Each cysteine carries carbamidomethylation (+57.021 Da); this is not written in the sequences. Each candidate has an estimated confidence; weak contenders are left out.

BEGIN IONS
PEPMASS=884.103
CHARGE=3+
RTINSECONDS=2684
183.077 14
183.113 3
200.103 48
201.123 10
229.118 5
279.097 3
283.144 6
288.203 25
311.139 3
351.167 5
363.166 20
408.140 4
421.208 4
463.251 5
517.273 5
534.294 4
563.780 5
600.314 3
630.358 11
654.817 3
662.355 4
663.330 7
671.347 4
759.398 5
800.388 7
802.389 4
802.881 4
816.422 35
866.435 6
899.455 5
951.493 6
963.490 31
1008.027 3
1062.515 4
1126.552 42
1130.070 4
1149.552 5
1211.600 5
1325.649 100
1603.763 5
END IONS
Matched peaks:
463.251: y(5)
600.314: y(6) +H
671.347: y(7) +A
800.388: y(8) +E
899.455: y(9) +V
1062.515: y(10) +Y
1149.552: y(11) +S
1603.763: y(15)
802.389: y(15) 2+
866.435: y(16) 2+ +K
951.493: y(18) 2+ +GI
1008.027: y(19) 2+ +I
1130.070: y(21) 2+ +DE
1211.600: y(22) 2+ +Y
229.118: b(2) +EV
201.123: a(2)
1325.649: precursor 2+
Match: EVYDEIGIKPEEVSYVEAHGTGTK
Conf.: secure, 99%
Could also be: none close
PTMs: none
Chemical formula: C117H180N28O42
Theoretical neutral mass: 2649.2810 Da
Share of listed intensity explained: 38%
Bonds covered: 13 of 23
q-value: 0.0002
From protein: Fatty acid synthase (PSYICH_LOCUS15116, A0A9P0DBQ1)
Taxon: Psylliodes chrysocephalus
Measured neutral mass: 2649.287 Da
Order not fixed by the main ion series: E1-V2, D4-E5, G7-I8, P10-V13, G20-K24

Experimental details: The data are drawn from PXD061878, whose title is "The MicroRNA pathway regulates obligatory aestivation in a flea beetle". The origin of the sample is Psylliodes chrysocephalus. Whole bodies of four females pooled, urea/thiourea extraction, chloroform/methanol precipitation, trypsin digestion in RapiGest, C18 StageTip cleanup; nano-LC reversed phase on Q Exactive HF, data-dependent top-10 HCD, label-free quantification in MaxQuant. The sample: material: whole body, adult females (pool of 4). Protein cleavage by trypsin. Precursors were fragmented using HCD.